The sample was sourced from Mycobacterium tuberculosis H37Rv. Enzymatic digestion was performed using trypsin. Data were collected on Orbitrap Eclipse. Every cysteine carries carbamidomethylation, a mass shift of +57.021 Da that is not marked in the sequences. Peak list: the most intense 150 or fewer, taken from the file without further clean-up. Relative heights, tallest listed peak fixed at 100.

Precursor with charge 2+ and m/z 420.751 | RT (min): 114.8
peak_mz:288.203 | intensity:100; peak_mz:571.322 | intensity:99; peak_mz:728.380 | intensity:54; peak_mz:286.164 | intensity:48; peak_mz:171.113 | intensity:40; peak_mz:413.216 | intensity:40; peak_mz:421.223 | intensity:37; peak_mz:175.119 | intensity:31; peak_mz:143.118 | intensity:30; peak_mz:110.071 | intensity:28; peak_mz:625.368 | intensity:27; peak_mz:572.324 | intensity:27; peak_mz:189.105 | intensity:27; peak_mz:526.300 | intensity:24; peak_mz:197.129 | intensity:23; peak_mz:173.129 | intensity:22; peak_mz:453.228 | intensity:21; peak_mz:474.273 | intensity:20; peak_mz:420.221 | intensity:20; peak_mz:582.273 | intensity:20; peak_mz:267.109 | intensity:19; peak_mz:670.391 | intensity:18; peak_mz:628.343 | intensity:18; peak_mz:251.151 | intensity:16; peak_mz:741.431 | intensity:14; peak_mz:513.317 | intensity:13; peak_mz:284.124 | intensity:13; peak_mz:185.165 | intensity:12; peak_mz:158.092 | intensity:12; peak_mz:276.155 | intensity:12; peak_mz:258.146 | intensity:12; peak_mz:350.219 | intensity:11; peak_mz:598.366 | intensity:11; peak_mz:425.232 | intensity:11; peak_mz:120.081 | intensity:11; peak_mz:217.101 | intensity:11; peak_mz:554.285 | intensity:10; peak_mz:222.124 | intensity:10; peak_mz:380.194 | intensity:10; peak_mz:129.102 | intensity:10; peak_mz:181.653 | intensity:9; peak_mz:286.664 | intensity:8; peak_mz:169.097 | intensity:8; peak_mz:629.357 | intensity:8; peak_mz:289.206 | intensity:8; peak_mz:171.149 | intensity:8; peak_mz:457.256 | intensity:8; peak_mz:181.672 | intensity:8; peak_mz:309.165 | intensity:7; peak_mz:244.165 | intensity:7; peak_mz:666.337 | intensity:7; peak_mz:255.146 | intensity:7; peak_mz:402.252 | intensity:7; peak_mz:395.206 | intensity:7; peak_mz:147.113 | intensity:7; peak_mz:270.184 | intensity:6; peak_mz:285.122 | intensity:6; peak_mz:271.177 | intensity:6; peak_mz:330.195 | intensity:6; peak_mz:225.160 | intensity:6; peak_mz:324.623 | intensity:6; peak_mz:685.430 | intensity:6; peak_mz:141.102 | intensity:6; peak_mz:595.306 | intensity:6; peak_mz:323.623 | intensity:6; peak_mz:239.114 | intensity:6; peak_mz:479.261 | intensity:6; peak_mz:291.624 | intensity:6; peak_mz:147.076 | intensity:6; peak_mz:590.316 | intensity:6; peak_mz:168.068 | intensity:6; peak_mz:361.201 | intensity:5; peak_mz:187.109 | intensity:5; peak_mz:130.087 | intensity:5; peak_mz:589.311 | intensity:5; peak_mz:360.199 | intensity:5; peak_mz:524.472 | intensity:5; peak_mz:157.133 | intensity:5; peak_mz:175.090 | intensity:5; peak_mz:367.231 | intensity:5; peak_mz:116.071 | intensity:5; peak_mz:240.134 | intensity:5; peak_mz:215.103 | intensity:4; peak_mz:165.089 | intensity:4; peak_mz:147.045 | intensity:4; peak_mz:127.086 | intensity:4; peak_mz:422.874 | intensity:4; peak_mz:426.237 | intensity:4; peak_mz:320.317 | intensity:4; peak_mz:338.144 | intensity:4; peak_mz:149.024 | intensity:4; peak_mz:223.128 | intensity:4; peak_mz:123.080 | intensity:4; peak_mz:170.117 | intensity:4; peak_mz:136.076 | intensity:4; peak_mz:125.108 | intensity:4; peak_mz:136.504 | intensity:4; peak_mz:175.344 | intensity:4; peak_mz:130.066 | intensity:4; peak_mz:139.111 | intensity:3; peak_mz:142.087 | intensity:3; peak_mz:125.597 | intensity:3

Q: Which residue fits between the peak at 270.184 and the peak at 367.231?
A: The residue matching the gap of 97.047 is proline (P), residue mass 97.053.

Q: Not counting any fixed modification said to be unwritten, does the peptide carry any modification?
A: Nope.

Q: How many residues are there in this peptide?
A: Its length is 8 residues.

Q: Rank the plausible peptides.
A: VAVPADLR
Match confidence: 99%
Close rivals: none close

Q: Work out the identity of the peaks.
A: 143.12 = a2 | 158.09 = y1-NH3 | 171.11 = b2 | 175.12 = y1 | 270.18 = b3 | 271.18 = y2-NH3 | 284.12 = int PAD | 286.16 = y5++ | 286.66 = y5++ iso1 | 288.20 = y2 | 289.21 = y2 iso1 | 367.23 = b4 | 474.27 = y4 | 554.29 = y5-NH3 | 571.32 = y5 | 572.32 = y5 iso1 | 670.39 = y6 | 741.43 = y7

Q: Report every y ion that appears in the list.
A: y1, y2, y4, y5, y6 and y7.

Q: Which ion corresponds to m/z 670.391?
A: The annotation at m/z 670.391 is y6, which stands for the last 6 residues (VPADLR), charge 1+.

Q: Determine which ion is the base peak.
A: Peak m/z 288.203 -> y2: the last 2 residues (LR), charge 1+.

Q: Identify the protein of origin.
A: Putative S-adenosyl-L-methionine-dependent methyltransferase Rv1896c (Rv1896c, P9WFH7), residues 153 to 160.